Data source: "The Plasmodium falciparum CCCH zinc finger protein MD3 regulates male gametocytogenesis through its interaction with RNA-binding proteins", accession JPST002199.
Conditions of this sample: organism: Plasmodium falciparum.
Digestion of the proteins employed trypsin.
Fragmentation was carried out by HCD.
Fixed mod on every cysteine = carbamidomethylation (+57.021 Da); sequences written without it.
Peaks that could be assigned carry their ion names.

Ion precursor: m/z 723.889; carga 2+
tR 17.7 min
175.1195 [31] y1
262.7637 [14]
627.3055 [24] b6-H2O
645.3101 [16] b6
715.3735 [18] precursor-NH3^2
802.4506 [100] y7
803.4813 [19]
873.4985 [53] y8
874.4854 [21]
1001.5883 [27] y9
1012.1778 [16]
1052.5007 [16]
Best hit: DQTTKAPTGPFKR [0.90]
PTMs: none | Chemical formula: C63H103N19O20 | Theoretical neutral mass: 1445.7627 Da | Bonds covered: 4 of 12 | Residues the ladder does not order: D1-T4, P7-K12